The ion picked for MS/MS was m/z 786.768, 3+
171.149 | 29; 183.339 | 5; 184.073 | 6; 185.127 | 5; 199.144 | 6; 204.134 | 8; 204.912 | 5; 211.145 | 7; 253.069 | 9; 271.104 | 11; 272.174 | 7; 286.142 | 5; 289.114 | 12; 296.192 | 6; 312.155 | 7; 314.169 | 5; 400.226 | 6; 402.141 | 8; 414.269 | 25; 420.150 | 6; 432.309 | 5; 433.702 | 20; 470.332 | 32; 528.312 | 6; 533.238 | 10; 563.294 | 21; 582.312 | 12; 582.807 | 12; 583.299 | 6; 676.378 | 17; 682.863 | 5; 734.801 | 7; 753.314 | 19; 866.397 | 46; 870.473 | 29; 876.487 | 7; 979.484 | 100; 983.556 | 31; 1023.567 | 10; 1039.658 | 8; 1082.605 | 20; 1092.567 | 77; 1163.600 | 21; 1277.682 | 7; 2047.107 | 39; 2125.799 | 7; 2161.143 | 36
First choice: HESNGIDIIIALVLNDINPLGK (highly likely, 90%)
Elemental formula: C105H176N28O33
Intensity explained: 54%
Bonds covered: 11 of 21
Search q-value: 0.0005
Order not fixed by the main ion series: H1-D7, N15-I17, P19-L20, G21-K22
Annotation:
m/z 979.48: b9
m/z 1092.57: b10
m/z 866.40: b8
m/z 983.56: y9
m/z 870.47: y8
m/z 414.27: y4
m/z 1163.60: b11
m/z 433.70: b8^2
m/z 1082.61: y10
m/z 753.31: b7
m/z 582.31: b11^2
m/z 204.13: y2
m/z 211.15: internal PL
m/z 528.31: y5
m/z 185.13: internal IA

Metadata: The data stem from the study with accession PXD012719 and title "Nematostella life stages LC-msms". The sample was sourced from Nematostella vectensis. Proteins were digested with trypsin. Instrument for these spectra: Q Exactive. Note that fragments of known charge are reported as if singly charged.